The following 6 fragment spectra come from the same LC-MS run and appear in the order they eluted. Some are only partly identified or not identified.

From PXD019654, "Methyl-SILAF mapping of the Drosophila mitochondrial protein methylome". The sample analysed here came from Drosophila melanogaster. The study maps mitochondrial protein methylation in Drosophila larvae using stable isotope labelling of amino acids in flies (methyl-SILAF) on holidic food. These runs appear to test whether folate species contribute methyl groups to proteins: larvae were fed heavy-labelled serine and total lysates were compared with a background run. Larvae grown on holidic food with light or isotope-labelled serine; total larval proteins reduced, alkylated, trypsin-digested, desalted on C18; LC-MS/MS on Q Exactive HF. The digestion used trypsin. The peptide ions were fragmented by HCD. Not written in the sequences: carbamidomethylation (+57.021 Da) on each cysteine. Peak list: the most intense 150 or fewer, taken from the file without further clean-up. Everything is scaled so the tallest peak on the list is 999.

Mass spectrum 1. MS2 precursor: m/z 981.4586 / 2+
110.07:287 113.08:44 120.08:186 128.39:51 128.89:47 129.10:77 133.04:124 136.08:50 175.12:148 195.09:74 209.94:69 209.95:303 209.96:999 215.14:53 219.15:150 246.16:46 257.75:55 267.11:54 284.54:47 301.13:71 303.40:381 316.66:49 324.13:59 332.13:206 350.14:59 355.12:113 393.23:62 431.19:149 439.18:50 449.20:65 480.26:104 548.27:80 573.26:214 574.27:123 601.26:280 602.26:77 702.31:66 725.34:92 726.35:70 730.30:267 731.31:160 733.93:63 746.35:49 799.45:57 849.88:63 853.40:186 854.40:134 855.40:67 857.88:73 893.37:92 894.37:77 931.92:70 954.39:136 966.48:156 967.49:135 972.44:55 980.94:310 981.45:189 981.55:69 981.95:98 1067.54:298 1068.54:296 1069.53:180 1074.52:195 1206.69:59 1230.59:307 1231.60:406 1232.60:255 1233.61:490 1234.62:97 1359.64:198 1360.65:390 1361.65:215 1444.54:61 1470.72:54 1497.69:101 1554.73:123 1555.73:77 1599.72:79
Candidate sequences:
#1 VFCGHEYTLQNMSFAR with an M+2 precursor | almost certain
Chemical formula: C86H126N24O25S2
Matched intensity: 53%
Order taken from the database: V1-H5, N11-M12
Explained peaks: 110.07 [Imm-H], 120.08 [Imm-F], 133.04 [Imm-C(cam)], 136.08 [Imm-Y], 175.12 [y1], 219.15 [a2], 246.16 [y2], 324.13 [int(GHE)], 355.12 [int(CGH)], 393.23 [y3], 480.26 [y4], 573.26 [a5], 574.27 [a5 iso1], 601.26 [b5], 602.26 [b5 iso1], 702.31 [a6], 725.34 [y6], 726.35 [y6 iso1], 730.30 [b6], 731.31 [b6 iso1], 853.40 [y7], 854.40 [y7 iso1], 855.40 [y7 iso2], 857.88 [b14^2], 893.37 [b7], 894.37 [b7 iso1], 966.48 [y8], 967.49 [y8 iso1], 1067.54 [y9], 1068.54 [y9 iso1], 1069.53 [y9 iso2], 1230.59 [y10], 1231.60 [y10 iso1], 1232.60 [y10 iso2], 1359.64 [y11], 1360.65 [y11 iso1], 1361.65 [y11 iso2]

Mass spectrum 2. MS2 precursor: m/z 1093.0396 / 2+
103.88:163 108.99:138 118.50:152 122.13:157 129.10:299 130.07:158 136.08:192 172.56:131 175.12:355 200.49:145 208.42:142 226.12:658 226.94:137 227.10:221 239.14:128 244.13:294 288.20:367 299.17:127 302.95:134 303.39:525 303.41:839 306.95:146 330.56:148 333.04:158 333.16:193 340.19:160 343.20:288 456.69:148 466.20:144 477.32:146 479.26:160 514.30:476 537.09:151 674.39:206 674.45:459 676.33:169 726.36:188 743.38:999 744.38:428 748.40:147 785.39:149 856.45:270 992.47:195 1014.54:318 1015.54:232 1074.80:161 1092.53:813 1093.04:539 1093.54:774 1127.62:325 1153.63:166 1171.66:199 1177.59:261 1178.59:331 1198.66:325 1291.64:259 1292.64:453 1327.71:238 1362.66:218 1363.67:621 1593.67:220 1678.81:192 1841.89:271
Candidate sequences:
#1 GSVVYDSLAN(deam)GKDESFPELR with an M+1 precursor | about even
#2 GSVVYDSLANGKDESFPELR with an M+2 precursor | less likely
From protein: palmitoyl-protein hydrolase (Dmel\CG6567, Q9VGV9)
Residues: 148-167
Taxon: Drosophila melanogaster
Explained peaks (top candidate): 136.08 [Imm-Y], 175.12 [y1], 226.12 [b3-H2O], 244.13 [b3], 288.20 [y2], 340.19 [int(PEL)], 343.20 [b4], 514.30 [y4], 748.40 [y6], 992.47 [y8], 1092.53 [precursor^2], 1093.04 [precursor^2 iso1], 1093.54 [precursor^2 iso2], 1177.59 [y10], 1178.59 [y10 iso1], 1678.81 [y15]

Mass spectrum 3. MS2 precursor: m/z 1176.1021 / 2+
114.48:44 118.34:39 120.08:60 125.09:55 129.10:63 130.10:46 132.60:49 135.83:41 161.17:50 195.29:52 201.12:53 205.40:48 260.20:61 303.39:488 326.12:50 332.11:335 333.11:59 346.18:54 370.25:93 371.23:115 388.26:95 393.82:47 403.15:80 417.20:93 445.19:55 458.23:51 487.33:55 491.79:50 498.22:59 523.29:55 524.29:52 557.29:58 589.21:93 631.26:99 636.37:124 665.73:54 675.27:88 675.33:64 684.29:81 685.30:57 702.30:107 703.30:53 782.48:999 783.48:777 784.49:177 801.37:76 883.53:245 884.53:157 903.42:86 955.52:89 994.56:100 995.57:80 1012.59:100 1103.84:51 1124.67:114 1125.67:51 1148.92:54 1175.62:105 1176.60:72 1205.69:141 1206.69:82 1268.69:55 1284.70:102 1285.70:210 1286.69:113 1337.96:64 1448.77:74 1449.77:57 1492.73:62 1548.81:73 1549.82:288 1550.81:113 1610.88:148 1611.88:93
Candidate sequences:
#1 SEDIADAVTYCIQTPPTVQIK with an M+2 precursor | almost certain
Chemical formula: C102H165N25O36S
Matched intensity: 62%
From protein: GH01837p (FOHSDR, Q9VDC0)
Residues: 219-239
Taxon: Drosophila melanogaster
Order taken from the database: S1-D3, A5-D6, T9-Y10, I12-Q13, P15-T17, I20-K21
Explained peaks: 129.10 [y1-H2O], 201.12 [int(VT)], 260.20 [y2], 332.11 [b3], 333.11 [b3 iso1], 370.25 [y3-H2O], 371.23 [y3-NH3], 388.26 [y3], 417.20 [a4], 445.19 [b4], 487.33 [y4], 498.22 [b5-H2O], 523.29 [int(PPTVQ)], 524.29 [int(PPTVQ) iso1], 631.26 [b6], 636.37 [int(PPTVQI)], 684.29 [b7-H2O], 702.30 [b7], 703.30 [b7 iso1], 782.48 [y7], 783.48 [y7 iso1], 784.49 [y7 iso2], 801.37 [b8], 883.53 [y8], 884.53 [y8 iso1], 994.56 [y9-NH3], 995.57 [y9-NH3 iso1], 1124.67 [y10], 1284.70 [y11], 1285.70 [y11 iso1], 1548.81 [y13], 1549.82 [y13 iso1], 1550.81 [y13 iso2]

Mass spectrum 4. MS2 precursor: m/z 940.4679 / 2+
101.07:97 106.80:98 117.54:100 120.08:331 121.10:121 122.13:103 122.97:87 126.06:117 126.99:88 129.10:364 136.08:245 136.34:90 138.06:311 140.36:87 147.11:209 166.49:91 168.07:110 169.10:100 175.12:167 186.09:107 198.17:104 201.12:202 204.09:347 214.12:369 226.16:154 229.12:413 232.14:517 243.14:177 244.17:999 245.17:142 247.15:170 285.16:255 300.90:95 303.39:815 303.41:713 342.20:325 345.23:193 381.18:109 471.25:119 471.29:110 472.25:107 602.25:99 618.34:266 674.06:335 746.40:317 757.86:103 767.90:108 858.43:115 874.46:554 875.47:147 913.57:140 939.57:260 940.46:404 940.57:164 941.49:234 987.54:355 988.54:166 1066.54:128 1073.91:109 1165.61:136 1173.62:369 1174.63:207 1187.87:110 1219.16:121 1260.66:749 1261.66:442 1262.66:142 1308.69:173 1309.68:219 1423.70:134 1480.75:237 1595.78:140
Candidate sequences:
#1 VNAN(deam)GYSWLQQCLIGR | highly likely
Chemical formula: C82H126N24O25S
Matched intensity: 39%
From protein: GH17623p (CG3364, Q7K332)
Residues: 114-129
Taxon: Drosophila melanogaster
Order taken from the database: V1-N2, C12-L13
Explained peaks: 101.07 [Imm-Q], 136.08 [Imm-Y], 175.12 [y1], 214.12 [b2], 232.14 [y2], 285.16 [b3], 345.23 [y3], 602.25 [b6-H2O], 618.34 [y5], 746.40 [y6], 874.46 [y7], 875.47 [y7 iso1], 940.46 [precursor^2], 987.54 [y8], 988.54 [y8 iso1], 1173.62 [y9], 1174.63 [y9 iso1], 1260.66 [y10], 1261.66 [y10 iso1], 1262.66 [y10 iso2], 1423.70 [y11], 1480.75 [y12], 1595.78 [y13]

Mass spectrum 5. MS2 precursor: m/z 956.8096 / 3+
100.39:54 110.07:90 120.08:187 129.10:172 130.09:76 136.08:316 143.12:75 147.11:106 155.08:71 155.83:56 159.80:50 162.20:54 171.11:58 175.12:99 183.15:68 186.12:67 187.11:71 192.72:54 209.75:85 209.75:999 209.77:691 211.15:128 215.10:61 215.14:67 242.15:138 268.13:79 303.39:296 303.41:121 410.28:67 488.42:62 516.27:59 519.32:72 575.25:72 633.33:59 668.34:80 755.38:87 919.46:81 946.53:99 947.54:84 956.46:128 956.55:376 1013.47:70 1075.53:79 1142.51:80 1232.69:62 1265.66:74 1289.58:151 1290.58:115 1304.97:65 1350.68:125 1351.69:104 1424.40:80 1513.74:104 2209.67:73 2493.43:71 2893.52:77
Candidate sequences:
#1 ELYKELGLPSTYAIFEEESYNMIK with an M+1 precursor | highly likely
Chemical formula: C132H199N27O42S
Matched intensity: 25%
From protein: Farnesyl pyrophosphate synthase (Fpps, Q7KN61)
Residues: 369-392
Taxon: Drosophila melanogaster
Order taken from the database: E1-L8, P9-I14, Y20-I23
Explained peaks: 120.08 [Imm-F], 129.10 [y1-H2O], 130.09 [y1-NH3], 136.08 [Imm-Y], 147.11 [y1], 215.14 [a2], 633.33 [int(PSTYAI)], 668.34 [y5], 755.38 [y6], 946.53 [b8], 947.54 [b8 iso1], 1013.47 [y8], 1142.51 [y9], 1289.58 [y10], 1290.58 [y10 iso1]

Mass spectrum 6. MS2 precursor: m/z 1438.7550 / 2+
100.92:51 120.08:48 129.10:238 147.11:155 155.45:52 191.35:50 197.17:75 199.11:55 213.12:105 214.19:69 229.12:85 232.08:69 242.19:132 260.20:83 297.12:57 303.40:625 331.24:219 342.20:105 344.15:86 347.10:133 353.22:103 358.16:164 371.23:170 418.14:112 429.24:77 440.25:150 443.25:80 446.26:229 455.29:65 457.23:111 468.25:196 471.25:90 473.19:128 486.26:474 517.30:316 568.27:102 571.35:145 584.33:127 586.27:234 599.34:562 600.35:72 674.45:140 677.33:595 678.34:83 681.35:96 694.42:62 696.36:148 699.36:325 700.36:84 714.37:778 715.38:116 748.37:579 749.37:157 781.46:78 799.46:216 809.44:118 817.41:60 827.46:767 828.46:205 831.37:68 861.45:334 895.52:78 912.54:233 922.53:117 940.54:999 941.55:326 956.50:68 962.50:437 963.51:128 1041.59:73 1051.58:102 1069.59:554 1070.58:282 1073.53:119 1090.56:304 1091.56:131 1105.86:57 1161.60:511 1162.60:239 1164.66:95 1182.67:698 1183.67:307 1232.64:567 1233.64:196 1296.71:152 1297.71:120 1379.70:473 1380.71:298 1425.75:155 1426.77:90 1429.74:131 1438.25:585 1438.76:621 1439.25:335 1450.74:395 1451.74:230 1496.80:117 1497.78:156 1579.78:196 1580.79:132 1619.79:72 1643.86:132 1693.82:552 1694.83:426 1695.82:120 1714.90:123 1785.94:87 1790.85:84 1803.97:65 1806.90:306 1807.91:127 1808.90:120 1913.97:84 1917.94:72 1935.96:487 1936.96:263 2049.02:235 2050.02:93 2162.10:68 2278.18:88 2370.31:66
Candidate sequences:
#1 KLEDIDLIEINEAFAAQTLACADALK with an M+1 precursor | almost certain
Chemical formula: C126H207N31O43S
Matched intensity: 84%
From protein: HL08109p (Acaa, Q9VL70)
Residues: 312-337
Taxon: Drosophila melanogaster
Order taken from the database: K1-L2
Explained peaks: 120.08 [Imm-F], 129.10 [y1-H2O], 147.11 [y1], 214.19 [a2], 229.12 [int(DI)], 232.08 [int(AC)], 242.19 [b2], 260.20 [y2], 331.24 [y3], 342.20 [int(IDL)], 344.15 [int(DID)], 347.10 [int(CAD)], 353.22 [b3-H2O], 358.16 [int(LED)], 371.23 [b3], 418.14 [int(ACAD)], 429.24 [y4-NH3], 446.26 [y4], 455.29 [int(IDLI)], 457.23 [int(DIDL)], 468.25 [b4-H2O], 471.25 [int(LEDI)], 473.19 [int(EDID)], 486.26 [b4], 517.30 [y5], 571.35 [a5], 599.34 [b5], 600.35 [b5 iso1], 677.33 [y6], 678.34 [y6 iso1], 681.35 [y13-H2O^2], 696.36 [b6-H2O], 714.37 [b6], 715.38 [b6 iso1], 748.37 [y7], 749.37 [y7 iso1], 799.46 [a7], 809.44 [b7-H2O], 827.46 [b7], 828.46 [b7 iso1], 861.45 [y8], 912.54 [a8], 922.53 [b8-H2O], 940.54 [b8], 941.55 [b8 iso1], 962.50 [y9], 963.51 [y9 iso1], 1041.59 [a9], 1051.58 [b9-H2O], 1069.59 [b9], 1070.58 [b9 iso1], 1073.53 [y10-NH3], 1090.56 [y10], 1091.56 [y10 iso1], 1161.60 [y11], 1162.60 [y11 iso1], 1164.66 [b10-H2O], 1182.67 [b10], 1183.67 [b10 iso1], 1232.64 [y12], 1233.64 [y12 iso1], 1296.71 [b11], 1297.71 [b11 iso1], 1379.70 [y13], 1380.71 [y13 iso1], 1425.75 [b12], 1429.74 [precursor-NH3^2], 1438.25 [precursor^2], 1438.76 [precursor^2 iso1], 1450.74 [y14], 1451.74 [y14 iso1], 1496.80 [b13], 1579.78 [y15], 1580.79 [y15 iso1], 1643.86 [b14], 1693.82 [y16], 1694.83 [y16 iso1], 1695.82 [y16 iso2], 1714.90 [b15], 1785.94 [b16], 1806.90 [y17], 1807.91 [y17 iso1], 1917.94 [y18-H2O], 1935.96 [y18], 1936.96 [y18 iso1], 2049.02 [y19], 2050.02 [y19 iso1]